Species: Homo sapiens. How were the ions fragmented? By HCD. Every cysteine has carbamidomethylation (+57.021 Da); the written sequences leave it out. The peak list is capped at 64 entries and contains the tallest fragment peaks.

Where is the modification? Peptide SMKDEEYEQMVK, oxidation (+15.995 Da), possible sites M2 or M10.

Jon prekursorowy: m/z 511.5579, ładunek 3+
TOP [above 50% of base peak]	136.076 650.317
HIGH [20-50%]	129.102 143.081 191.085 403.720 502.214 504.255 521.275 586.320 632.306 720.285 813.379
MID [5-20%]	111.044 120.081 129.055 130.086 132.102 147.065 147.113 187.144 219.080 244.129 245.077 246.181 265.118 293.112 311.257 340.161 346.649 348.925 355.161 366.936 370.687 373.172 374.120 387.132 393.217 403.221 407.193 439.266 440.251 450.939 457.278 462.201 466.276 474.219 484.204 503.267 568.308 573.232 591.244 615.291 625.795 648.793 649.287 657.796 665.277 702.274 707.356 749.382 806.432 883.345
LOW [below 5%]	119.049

The modification is located at M10, i.e. SMKDEEYEQM(ox)VK. Take y4 at 521.275, y5 at 650.317 and b6 at 720.285: this evidence fits M10 and not M2.

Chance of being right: 99%
Marked peaks:
- 129.102: y1-H2O
- 130.086: y1-NH3
- 136.076: imm. Y
- 147.113: y1
- 191.085: a2
- 219.080: b2
- 244.129: int KD
- 245.077: int DE
- 246.181: y2
- 265.118: int EY-CO
- 293.112: int EY
- 355.161: int KDE-H2O
- 373.172: int KDE
- 374.120: int DEE
- 393.217: y3
- 407.193: y6^2+
- 457.278: y4-CH4SO
- 462.201: b4
- 502.214: int KDEE
- 503.267: y4-H2O
- 521.275: y4
- 573.232: b5-H2O
- 586.320: y5-CH4SO
- 591.244: b5
- 625.795: y10-CH4SO^2+
- 632.306: y5-H2O
- 648.793: y10-H2O^2+
- 649.287: y10-NH3^2+
- 650.317: y5
- 657.796: y10^2+
- 702.274: b6-H2O
- 720.285: b6
- 749.382: y6-CH4SO
- 813.379: y6
- 883.345: b7